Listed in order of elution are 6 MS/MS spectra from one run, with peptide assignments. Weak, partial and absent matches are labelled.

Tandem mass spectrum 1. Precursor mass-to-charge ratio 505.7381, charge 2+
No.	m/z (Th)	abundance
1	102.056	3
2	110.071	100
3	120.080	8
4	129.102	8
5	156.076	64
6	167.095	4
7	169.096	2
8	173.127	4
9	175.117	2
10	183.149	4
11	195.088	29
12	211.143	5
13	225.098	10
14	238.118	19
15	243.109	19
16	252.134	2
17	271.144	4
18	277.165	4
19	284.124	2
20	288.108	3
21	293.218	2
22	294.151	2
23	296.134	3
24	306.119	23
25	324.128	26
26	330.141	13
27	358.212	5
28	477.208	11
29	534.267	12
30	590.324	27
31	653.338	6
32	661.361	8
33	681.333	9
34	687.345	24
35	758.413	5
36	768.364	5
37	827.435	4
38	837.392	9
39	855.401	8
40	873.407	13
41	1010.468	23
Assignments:
y1: 156.076
y2: 243.109
y3: 330.141
y4: 477.208
y6: 687.345
y8: 873.407
b2: 195.088
b3: 324.128
b5: 534.267
b6: 681.333
b7: 768.364
b8: 855.401
y2-H2O: 225.098
b3-H2O: 306.119
b8-H2O: 837.392
a2: 167.095
a3: 296.134
a6: 653.338
prec: 1010.468
internal-PL-CO: 183.149
internal-PL: 211.143
internal-GEP: 284.124
internal-PLF: 358.212
Imm-E: 102.056
Imm-H: 110.071
Imm-F: 120.080
Call: HGEPLFSSH
Reliability: 0.99
Theoretical neutral mass: 1009.4617 Da

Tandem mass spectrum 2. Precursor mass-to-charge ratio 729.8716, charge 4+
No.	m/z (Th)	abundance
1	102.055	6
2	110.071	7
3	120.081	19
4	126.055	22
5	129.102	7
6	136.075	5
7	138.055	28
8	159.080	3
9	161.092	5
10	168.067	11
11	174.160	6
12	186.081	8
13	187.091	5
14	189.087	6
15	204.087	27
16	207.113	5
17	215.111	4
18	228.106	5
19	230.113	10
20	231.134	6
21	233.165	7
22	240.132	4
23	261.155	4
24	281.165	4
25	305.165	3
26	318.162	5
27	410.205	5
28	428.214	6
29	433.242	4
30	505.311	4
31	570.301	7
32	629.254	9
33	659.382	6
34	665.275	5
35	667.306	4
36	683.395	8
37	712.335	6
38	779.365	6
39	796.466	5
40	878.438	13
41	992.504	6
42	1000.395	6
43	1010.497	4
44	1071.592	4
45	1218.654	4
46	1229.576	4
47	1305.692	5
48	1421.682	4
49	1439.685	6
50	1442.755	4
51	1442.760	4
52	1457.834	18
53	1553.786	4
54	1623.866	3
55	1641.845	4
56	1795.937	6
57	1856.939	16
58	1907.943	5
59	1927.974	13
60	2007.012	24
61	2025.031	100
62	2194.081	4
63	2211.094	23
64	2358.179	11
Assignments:
y4: 433.242
y5: 570.301
y7: 796.466
y9: 1071.592
y10: 1218.654
y11: 1305.692
y12: 1442.755
y14: 1641.845
y16: 1856.939
y17: 1927.974
y18: 2025.031
y20: 2211.094
y21: 2358.179
b2: 189.087
y1-H2O: 129.102
y2-NH3: 231.134
y13-NH3: 1553.786
y18-H2O: 2007.012
y20-NH3: 2194.081
b5-H2O: 428.214
a2: 161.092
Imm-E: 102.055
Imm-H: 110.071
Imm-F: 120.081
Call: STGSILFGEPATNAQHSFFQLIHQGTK
Reliability: 0.50
Alternative assignments: STGSILFGEPATNAQHSFFQLLHQGTK, 0.50
Leucine and isoleucine cannot be told apart here.

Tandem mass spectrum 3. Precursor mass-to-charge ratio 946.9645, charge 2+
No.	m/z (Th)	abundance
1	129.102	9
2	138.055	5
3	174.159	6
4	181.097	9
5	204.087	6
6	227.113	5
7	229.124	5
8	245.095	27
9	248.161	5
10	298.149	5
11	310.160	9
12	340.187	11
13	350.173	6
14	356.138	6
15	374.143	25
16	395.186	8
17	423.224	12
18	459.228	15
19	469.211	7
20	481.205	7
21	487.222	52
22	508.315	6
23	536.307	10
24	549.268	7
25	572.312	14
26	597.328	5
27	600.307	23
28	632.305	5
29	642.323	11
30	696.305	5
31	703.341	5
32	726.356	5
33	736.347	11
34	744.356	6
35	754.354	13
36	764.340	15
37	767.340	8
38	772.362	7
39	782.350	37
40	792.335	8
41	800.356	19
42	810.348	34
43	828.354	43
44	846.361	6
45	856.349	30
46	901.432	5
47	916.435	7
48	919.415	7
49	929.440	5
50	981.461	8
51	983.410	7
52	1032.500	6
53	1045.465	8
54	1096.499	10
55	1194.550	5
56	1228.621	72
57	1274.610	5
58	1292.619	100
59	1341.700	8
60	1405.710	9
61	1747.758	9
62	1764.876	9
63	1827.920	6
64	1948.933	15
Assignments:
y2: 248.161
y4: 549.268
y6: 767.340
y8: 983.410
y9: 1096.499
y11: 1292.619
y12: 1405.710
b2: 245.095
b4: 487.222
b5: 600.307
y1-H2O: 129.102
y11-H2O: 1274.610
b2-CH4SO: 181.097
b4-CH4SO: 423.224
b4-H2O: 469.211
b5-CH4SO: 536.307
a4: 459.228
a5: 572.312
internal-PEL: 340.187
Call: M(ox)PELIPVLSESMWDTK picked at isotope +1
Reliability: 0.80
Alternative assignments: MP(ox)ELIPVLSESMWDTK picked at isotope +1, 0.20
Localization is not certain.

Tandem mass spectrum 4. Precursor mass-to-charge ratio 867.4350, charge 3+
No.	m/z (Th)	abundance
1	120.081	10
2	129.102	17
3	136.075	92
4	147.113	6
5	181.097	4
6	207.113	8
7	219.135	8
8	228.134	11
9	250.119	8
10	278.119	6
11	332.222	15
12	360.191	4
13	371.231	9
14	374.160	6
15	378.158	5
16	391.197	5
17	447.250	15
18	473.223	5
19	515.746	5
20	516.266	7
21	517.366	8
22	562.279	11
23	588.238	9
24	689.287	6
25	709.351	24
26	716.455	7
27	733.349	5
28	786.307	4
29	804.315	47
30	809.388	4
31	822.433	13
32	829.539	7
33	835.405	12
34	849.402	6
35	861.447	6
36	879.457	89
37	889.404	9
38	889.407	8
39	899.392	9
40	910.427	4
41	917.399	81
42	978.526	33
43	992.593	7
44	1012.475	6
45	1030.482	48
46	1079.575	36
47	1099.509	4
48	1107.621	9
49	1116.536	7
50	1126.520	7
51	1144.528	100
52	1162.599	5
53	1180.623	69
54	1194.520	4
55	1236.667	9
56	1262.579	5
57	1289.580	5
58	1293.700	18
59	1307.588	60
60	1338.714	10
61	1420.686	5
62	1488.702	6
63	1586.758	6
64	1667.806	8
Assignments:
y1: 147.113
y4: 447.250
y5: 562.279
y6: 709.351
y7: 822.433
y8: 879.457
y9: 978.526
y10: 1079.575
y11: 1180.623
y12: 1293.700
b5: 588.238
b6: 689.287
b7: 804.315
b8: 917.399
b9: 1030.482
b9^2+: 515.746
b10: 1144.528
b11: 1307.588
b12: 1420.686
y1-H2O: 129.102
y11-H2O: 1162.599
b7-H2O: 786.307
b8-H2O: 899.392
b9-H2O: 1012.475
b10-H2O: 1126.520
b11-H2O: 1289.580
a2: 207.113
a8: 889.404
a10: 1116.536
internal-LN: 228.134
internal-TVGL: 371.231
internal-LNY: 391.197
Imm-F: 120.081
Imm-Y: 136.075
Call: SFTHDTDILNYLTTVGLFDDGKK
Reliability: 0.99
Theoretical neutral mass: 2599.2806 Da

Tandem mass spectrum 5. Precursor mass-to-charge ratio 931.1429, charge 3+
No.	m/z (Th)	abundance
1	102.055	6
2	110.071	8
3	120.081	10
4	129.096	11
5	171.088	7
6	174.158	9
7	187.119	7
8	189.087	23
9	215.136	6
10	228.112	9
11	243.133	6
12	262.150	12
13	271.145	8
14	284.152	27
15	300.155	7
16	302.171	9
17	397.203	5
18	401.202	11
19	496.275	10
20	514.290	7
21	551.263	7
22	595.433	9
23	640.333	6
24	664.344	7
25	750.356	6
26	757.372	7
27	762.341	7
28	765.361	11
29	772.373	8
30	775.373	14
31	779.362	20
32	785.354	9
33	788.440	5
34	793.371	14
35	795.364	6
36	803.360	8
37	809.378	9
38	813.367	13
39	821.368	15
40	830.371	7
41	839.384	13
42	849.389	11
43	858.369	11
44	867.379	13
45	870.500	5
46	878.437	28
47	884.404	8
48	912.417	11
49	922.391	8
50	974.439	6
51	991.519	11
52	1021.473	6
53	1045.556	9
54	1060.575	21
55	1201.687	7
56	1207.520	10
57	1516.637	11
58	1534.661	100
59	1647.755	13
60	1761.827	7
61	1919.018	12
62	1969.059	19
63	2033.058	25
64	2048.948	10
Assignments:
y7: 922.391
y10: 1207.520
y13: 1534.661
y14: 1647.755
b2: 189.087
b3: 302.171
y13-H2O: 1516.637
internal-GEL: 300.155
internal-LTGE: 401.202
Imm-E: 102.055
Imm-H: 110.071
Call: STLINVLTGELLPTEGEVYTHENCR picked at isotope +3
Reliability: 0.65

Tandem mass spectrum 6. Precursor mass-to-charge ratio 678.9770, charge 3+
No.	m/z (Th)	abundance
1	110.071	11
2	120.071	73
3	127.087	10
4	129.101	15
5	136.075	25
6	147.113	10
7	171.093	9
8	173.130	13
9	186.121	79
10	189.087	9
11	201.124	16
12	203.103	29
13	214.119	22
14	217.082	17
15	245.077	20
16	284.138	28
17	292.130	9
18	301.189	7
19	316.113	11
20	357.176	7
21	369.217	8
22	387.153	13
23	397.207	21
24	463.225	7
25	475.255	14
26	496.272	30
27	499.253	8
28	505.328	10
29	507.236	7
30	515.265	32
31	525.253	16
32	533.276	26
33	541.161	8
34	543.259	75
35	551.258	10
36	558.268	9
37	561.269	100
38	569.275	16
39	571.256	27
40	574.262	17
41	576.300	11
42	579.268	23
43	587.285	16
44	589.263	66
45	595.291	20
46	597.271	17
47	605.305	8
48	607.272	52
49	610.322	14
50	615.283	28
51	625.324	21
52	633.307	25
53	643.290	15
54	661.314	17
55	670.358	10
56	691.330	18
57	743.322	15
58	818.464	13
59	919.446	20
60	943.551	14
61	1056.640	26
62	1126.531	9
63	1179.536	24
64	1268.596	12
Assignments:
y1: 147.113
y4: 475.255
y5: 576.300
y6: 691.330
y8: 919.446
y10: 1179.536
b2: 245.077
b3: 316.113
b4: 387.153
b7: 743.322
y1-H2O: 129.101
a2: 217.082
Call: N(deam)EAAINEIMEDLDTNVDK
Reliability: 0.90
Theoretical neutral mass: 2033.9099 Da

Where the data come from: The proteins were cleaved with trypsin.